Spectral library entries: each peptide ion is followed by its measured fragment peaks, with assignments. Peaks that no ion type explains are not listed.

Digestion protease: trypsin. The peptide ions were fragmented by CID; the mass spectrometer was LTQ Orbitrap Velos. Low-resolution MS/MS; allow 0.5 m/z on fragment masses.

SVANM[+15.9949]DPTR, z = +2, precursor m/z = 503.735
159.1 14 a2
187.1 14 b2
373.3 20 y3
375.2 5 y6++
410.8 100 y7++
460.2 4 y8++
488.3 22 y4
494.5 32 precursor-H2O++
519.3 4 b5
634.3 13 b6
635.3 15 y5
749.4 25 y6
750.4 4 y6 13C
820.4 82 y7
821.5 15 y7 13C
Confidence in the match: confident, 99%

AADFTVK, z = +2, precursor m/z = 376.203
115.0 5 a2
143.0 17 b2
147.1 2 y1
258.0 5 b3
347.2 3 y3
367.0 13 precursor-H2O++
494.3 11 y4
587.2 3 b6-H2O
609.3 100 y5
610.3 8 y5 13C
680.4 11 y6
Confidence in the match: confident, 99%

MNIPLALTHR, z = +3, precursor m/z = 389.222
175.1 3 y1
229.1 3 b2-NH3
246.0 14 b2
263.7 5 y4++
299.1 3 y5++
312.3 3 y2
331.1 4 a3
355.7 3 y6++
359.2 11 b3
377.6 12 b7++
404.4 75 y7++
413.3 9 y3
461.0 66 y8++
518.0 100 y9++
526.4 5 y4
597.4 5 y5
640.4 4 b6
807.6 5 y7
Confidence in the match: confident, 99%

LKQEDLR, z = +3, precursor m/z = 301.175
175.1 4 y1
250.2 4 b4++
288.2 22 y2
307.8 2 b5++
321.8 9 y5-H2O++
330.8 5 y5++
385.9 22 y6-H2O++
394.8 100 y6++
403.2 7 y3
404.2 1 y3 13C
Confidence in the match: confident, 98%